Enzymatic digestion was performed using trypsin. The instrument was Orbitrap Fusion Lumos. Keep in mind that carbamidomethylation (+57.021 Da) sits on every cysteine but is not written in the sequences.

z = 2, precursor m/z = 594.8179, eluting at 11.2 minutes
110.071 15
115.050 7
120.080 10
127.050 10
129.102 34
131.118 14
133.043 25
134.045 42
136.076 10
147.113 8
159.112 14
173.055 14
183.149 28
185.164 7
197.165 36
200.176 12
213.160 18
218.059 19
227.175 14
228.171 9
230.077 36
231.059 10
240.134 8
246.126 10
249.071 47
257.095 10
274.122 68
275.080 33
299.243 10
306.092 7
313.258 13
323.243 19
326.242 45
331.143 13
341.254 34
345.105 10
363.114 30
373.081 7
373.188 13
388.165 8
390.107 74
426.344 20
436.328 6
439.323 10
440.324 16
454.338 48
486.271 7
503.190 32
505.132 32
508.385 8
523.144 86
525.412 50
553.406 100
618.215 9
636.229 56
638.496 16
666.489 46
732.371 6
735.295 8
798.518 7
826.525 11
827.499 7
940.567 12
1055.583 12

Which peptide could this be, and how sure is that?
KVLLVLCGGDD
How sure: 0.99

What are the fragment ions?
{"553.406": "b5", "523.144": "y5", "390.107": "int. CGGD", "274.122": "int. LC", "636.229": "y6", "525.412": "a5", "454.338": "b4", "249.071": "y2", "666.489": "b6", "326.242": "int. VLL", "134.045": "y1", "230.077": "int. GGD", "341.254": "b3", "275.080": "int. CGG", "505.132": "y5-H2O", "363.114": "y4", "133.043": "immonium C(cam)", "426.344": "a4", "218.059": "int. CG", "323.243": "b3-H2O", "213.160": "int. VL", "638.496": "a6", "173.055": "int. GD", "227.175": "int. LL", "373.188": "int. VLC", "331.143": "int. LCG", "313.258": "a3", "1055.583": "b10", "200.176": "a2", "940.567": "b9", "826.525": "b7", "246.126": "int. LC-CO", "345.105": "y4-H2O", "231.059": "y2-H2O", "618.215": "y6-H2O", "228.171": "b2", "735.295": "y7", "388.165": "int. LCGG", "185.164": "int. VL-CO", "486.271": "int. LVLC", "115.050": "int. GG", "306.092": "y3", "436.328": "b4-H2O"}

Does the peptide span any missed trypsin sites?
The count is 1, after K1.

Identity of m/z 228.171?
The ion at m/z 228.171 is b2, corresponding to the first 2 residues (KV), charge 1+.

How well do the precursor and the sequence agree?
The calculated m/z comes out at 594.8183, for an error of -0.6 ppm.